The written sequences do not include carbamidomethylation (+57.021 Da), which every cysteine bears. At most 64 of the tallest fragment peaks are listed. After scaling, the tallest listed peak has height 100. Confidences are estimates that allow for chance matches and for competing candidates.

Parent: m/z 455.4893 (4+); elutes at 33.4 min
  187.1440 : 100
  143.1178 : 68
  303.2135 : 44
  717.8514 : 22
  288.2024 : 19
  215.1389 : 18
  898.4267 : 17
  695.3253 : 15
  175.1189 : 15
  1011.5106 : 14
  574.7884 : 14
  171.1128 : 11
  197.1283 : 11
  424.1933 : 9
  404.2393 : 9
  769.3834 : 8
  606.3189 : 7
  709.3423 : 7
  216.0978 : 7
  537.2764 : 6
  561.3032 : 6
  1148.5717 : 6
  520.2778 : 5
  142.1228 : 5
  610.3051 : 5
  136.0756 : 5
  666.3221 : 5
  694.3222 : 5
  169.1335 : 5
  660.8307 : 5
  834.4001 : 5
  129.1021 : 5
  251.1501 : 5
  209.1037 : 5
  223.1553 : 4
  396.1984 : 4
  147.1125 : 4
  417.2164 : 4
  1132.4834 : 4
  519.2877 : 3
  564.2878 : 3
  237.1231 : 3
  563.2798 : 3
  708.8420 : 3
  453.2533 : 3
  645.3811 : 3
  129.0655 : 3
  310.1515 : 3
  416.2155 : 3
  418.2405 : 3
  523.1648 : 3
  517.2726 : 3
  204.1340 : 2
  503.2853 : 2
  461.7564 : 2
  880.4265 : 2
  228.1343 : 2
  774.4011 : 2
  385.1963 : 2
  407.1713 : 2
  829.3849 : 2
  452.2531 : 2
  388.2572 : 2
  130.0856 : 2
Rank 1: GITINATHVEYETSKR
Probability correct: 98%
Other possibilities: none in contention
Modified residues: none | Elemental formula: C78H127N23O27 | Explained intensity: 39% | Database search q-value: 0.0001 | Organism: Toxoplasma gondii | Precursor neutral mass: 1817.928 Da
Matched peaks:
  187.1440 : 100 = unassigned
  143.1178 : 68 = a2
  303.2135 : 44 = y2
  717.8514 : 22 = y12²⁺
  288.2024 : 19 = unassigned
  215.1389 : 18 = unassigned
  898.4267 : 17 = unassigned
  695.3253 : 15 = unassigned
  175.1189 : 15 = y1
  1011.5106 : 14 = y8
  574.7884 : 14 = y9²⁺
  171.1128 : 11 = b2
  197.1283 : 11 = unassigned
  424.1933 : 9 = int(NATH)
  404.2393 : 9 = unassigned
  769.3834 : 8 = unassigned
  606.3189 : 7 = unassigned
  709.3423 : 7 = y12-NH3²⁺
  216.0978 : 7 = unassigned
  537.2764 : 6 = unassigned
  561.3032 : 6 = unassigned
  1148.5717 : 6 = y9
  520.2778 : 5 = unassigned
  142.1228 : 5 = unassigned
  610.3051 : 5 = unassigned
  136.0756 : 5 = Y immonium
  666.3221 : 5 = unassigned
  694.3222 : 5 = unassigned
  169.1335 : 5 = unassigned
  660.8307 : 5 = y11²⁺
  834.4001 : 5 = unassigned
  129.1021 : 5 = unassigned
  251.1501 : 5 = unassigned
  209.1037 : 5 = unassigned
  223.1553 : 4 = unassigned
  396.1984 : 4 = unassigned
  147.1125 : 4 = unassigned
  417.2164 : 4 = unassigned
  1132.4834 : 4 = unassigned
  519.2877 : 3 = unassigned
  564.2878 : 3 = unassigned
  237.1231 : 3 = unassigned
  563.2798 : 3 = unassigned
  708.8420 : 3 = y12-H2O²⁺
  453.2533 : 3 = unassigned
  645.3811 : 3 = unassigned
  129.0655 : 3 = unassigned
  310.1515 : 3 = int(ATH)
  416.2155 : 3 = unassigned
  418.2405 : 3 = unassigned
  523.1648 : 3 = unassigned
  517.2726 : 3 = unassigned
  204.1340 : 2 = unassigned
  503.2853 : 2 = unassigned
  461.7564 : 2 = unassigned
  880.4265 : 2 = unassigned
  228.1343 : 2 = unassigned
  774.4011 : 2 = y13²⁺
  385.1963 : 2 = unassigned
  407.1713 : 2 = unassigned
  829.3849 : 2 = unassigned
  452.2531 : 2 = unassigned
  388.2572 : 2 = unassigned
  130.0856 : 2 = unassigned

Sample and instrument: This sample is of Toxoplasma gondii GT1 origin. Protein cleavage by trypsin. For these measurements the instrument was Q Exactive Plus.